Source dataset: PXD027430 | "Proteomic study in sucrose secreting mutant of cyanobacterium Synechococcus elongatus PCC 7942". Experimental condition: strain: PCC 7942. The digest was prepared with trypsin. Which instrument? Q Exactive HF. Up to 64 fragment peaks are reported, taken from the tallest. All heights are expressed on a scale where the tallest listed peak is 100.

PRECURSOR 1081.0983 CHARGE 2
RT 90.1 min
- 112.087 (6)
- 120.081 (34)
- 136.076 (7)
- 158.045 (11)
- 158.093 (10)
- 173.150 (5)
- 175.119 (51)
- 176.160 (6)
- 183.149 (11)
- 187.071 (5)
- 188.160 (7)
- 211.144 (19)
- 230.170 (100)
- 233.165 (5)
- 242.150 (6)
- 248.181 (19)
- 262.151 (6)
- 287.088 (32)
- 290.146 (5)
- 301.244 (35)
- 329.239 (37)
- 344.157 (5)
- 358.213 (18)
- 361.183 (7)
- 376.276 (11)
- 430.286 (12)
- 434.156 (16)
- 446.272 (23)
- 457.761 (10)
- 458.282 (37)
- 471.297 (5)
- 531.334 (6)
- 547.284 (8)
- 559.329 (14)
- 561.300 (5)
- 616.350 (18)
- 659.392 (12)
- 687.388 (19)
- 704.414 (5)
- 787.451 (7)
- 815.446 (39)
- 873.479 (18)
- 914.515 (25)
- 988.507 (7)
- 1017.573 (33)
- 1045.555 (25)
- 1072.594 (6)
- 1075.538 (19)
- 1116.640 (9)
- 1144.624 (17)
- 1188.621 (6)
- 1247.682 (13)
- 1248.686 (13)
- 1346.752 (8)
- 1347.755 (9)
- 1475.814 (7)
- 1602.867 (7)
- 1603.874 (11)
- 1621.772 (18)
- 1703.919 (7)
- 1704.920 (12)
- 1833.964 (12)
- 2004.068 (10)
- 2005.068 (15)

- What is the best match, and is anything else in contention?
  (+229.16)-VETGAQVMVPLFISVGER
Certainty: 0.99

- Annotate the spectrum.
  112.087 is imm R-NH3, 120.081 is imm F, 158.093 is y1-NH3, 175.119 is y1, 183.149 is int PL-CO, 187.071 is int GE, 211.144 is int PL, 230.170 is tag ion, 301.244 is a1, 329.239 is b1, 344.157 is y3-NH3, 358.213 is int PLF, 361.183 is y3, 430.286 is a2, 458.282 is b2, 471.297 is int PLFI, 531.334 is a3, 547.284 is y5, 559.329 is b3, 616.350 is b4, 659.392 is a5, 687.388 is b5, 787.451 is a6, 815.446 is b6, 914.515 is b7, 1017.573 is y9, 1045.555 is b8, 1072.594 is precursor-NH3++, 1116.640 is y10, 1144.624 is b9, 1247.682 is y11, 1248.686 is y11 isotope, 1346.752 is y12, 1347.755 is y12 isotope, 1602.867 is y15, 1603.874 is y15 isotope, 1703.919 is y16, 1704.920 is y16 isotope

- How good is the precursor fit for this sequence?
  Theoretical m/z 1081.0981; mass error +0.2 ppm.

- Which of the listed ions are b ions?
  b1, b2, b3, b4, b5, b6, b7, b8 and b9.